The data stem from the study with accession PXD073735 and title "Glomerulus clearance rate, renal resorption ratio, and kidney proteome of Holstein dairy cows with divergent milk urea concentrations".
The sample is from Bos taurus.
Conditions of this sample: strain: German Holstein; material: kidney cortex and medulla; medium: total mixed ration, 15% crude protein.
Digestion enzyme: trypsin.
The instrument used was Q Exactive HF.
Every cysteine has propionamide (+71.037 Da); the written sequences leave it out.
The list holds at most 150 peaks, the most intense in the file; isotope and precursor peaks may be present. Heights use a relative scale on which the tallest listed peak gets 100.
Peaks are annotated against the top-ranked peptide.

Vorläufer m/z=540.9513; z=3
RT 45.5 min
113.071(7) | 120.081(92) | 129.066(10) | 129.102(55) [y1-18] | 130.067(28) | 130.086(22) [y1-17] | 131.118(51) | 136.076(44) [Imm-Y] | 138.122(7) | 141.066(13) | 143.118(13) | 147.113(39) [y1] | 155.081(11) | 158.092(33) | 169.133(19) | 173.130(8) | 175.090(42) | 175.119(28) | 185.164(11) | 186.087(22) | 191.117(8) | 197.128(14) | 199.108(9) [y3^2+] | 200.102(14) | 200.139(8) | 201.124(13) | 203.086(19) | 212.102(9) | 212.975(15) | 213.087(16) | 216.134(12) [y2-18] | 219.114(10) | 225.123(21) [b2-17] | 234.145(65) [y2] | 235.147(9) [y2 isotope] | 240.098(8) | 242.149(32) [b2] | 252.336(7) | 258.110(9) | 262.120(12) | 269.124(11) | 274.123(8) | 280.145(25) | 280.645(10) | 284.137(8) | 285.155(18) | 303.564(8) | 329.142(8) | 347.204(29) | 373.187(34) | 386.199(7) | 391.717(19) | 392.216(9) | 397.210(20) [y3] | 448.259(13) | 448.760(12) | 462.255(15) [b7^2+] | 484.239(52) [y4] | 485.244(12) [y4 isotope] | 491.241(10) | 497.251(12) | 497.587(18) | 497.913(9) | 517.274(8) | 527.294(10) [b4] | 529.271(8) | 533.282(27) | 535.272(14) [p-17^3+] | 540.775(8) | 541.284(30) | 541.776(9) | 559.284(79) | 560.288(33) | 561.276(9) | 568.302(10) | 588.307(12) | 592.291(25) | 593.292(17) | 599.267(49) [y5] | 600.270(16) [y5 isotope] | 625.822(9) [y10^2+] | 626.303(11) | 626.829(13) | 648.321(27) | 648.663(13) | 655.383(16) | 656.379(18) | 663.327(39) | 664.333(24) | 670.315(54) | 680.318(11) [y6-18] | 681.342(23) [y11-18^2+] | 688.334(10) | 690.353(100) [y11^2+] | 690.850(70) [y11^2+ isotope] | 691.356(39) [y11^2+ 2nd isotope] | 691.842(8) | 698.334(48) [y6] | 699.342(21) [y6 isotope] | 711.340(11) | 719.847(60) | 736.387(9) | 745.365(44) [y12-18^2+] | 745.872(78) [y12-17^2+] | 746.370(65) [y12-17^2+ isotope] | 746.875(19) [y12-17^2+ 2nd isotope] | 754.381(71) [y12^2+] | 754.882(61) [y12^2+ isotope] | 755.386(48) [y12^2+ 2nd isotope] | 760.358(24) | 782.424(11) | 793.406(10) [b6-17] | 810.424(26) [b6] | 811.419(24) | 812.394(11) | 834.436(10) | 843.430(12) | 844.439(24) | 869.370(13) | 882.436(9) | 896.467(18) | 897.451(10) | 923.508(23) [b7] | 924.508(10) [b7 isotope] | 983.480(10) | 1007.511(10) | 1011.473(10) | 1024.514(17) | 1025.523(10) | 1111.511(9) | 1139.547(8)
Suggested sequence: LQERPWLVDSYSK [99%]
Mods: none | Molecular formula: C74H113N19O22 | Theoretical neutral mass: 1619.8308 Da | Cleavages seen: 11 of 12 | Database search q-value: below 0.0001 | From protein: 4'-phosphopantetheine phosphatase (PANK4, F1MLD0) | Protein's organism: Bos taurus | Residues whose order the peaks leave open: P5-W6